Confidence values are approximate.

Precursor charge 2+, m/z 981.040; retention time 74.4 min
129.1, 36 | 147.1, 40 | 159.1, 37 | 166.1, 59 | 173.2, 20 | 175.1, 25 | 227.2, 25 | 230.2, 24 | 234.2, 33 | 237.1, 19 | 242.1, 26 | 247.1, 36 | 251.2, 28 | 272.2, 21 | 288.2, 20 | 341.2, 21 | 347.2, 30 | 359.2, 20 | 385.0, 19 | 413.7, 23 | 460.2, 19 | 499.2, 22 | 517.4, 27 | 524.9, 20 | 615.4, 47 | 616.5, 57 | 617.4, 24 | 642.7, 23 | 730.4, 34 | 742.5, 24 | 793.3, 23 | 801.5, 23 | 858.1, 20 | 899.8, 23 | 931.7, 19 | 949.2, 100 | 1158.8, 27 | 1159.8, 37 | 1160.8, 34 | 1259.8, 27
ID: VM(+15.99)LGATITQLRDEGLLSK
Probability: 99%
Mods: oxidation on M2
Molecular formula: C84H149N23O28S
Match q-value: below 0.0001
Source protein: Carbamoyl phosphate synthase large chain (carB, A0QWS5)
Residues: 882-899
Observed mass: 1960.065 Da
Residues whose order the peaks leave open: V1-M2, G4-I7, Q9-E13, G14-L15
Peaks accounted for: 129.1 y1-H2O, 147.1 y1, 234.2 y2, 247.1 b2, 347.2 y3, 460.2 y4 or a5, 517.4 y5, 801.5 y15++, 858.1 y16++, 931.7 y17++ or b9, 1158.8 y10, 1259.8 y11

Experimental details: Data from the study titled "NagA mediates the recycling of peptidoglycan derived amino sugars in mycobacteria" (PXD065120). Organism(s): Mycolicibacterium smegmatis. Conditions of this sample: material: whole cells; medium: Middlebrook 7H9; time: mid-exponential phase (OD600 0.8); genotype: wild type. Protein cleavage by trypsin. Acquired on Orbitrap Fusion. The fragment scans are low resolution (about ±0.5 m/z).